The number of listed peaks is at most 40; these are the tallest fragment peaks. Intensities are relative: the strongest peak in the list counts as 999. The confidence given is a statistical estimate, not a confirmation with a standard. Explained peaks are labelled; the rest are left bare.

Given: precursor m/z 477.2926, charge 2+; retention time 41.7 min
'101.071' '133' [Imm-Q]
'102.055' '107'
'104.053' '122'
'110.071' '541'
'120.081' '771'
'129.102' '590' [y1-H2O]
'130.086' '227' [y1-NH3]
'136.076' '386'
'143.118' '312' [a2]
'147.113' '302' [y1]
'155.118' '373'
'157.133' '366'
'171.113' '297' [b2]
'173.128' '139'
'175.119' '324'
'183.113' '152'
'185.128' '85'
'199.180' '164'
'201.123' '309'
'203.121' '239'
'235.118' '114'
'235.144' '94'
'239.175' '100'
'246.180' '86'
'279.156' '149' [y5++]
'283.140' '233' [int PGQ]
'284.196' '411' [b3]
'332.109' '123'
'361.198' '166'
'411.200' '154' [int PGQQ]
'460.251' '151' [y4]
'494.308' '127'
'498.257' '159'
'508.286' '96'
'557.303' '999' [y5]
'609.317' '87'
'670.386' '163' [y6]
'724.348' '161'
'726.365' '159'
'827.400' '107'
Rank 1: GLILPGQQK
Probability: 0.99
Other possibilities: none
Elemental formula: C43H76N12O12 | Theoretical neutral mass: 952.5706 Da | Mass error: +0.1 ppm | Taxon: Drosophila melanogaster | Precursor neutral mass: 952.571 Da | Peptide ends: one end was not made by the enzyme | Order not fixed by the main ion series: G1-L2, G6-Q8

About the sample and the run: Organism of origin: Drosophila melanogaster. Protein cleavage by trypsin. Instrument: Q Exactive, HCD.